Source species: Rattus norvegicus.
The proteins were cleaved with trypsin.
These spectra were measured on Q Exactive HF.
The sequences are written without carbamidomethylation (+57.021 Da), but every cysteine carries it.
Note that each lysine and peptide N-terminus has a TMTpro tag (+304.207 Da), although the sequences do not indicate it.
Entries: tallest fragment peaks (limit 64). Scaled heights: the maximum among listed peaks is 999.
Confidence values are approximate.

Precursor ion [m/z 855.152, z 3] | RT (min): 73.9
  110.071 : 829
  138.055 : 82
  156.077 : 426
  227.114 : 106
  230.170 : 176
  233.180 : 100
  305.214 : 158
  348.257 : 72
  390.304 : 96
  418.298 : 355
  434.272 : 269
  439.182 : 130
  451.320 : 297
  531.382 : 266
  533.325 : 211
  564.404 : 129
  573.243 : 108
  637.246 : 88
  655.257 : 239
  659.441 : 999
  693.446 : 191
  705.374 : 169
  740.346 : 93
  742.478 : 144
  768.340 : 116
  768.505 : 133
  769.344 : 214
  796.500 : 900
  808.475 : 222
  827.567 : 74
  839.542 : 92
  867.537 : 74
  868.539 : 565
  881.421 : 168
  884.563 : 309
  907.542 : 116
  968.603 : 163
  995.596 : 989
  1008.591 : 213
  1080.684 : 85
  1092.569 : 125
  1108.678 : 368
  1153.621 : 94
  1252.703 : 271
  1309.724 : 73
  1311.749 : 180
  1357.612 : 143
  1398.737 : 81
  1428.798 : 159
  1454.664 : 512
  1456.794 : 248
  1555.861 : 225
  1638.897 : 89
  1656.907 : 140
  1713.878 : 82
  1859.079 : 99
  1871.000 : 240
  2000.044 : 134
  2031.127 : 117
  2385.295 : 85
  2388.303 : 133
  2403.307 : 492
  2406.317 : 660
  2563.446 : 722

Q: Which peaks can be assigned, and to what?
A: 2563.45 (p), 418.30 (b1), 451.32 (y1), 1252.70 (b6), 1456.79 (b8), 1871.00 (b12), 1555.86 (b9), 808.48 (y4), 1008.59 (y6), 533.33 (b2), 693.45 (y3), 1311.75 (y9), 705.37 (b4), 1428.80 (a8), 305.21 (intact tag), 1656.91 (b10), 2000.04 (b13), 564.40 (y2), 2031.13 (y13), 907.54 (y5), 1859.08 (y11), 390.30 (a1), 1638.90 (b10-H2O), 1309.72 (b7)

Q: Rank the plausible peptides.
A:
1. IDGDKDGFVTVDELK: 0.99

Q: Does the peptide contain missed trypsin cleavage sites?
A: Yes: after K5 (1 in all).

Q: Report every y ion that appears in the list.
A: y1, y2, y3, y4, y5, y6, y9, y11 and y13.

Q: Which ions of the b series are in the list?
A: b1, b2, b4, b6, b7, b8, b9, b10, b12 and b13.

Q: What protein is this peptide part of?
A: Calumenin (Calu, G3V6S3), residues 80 to 94.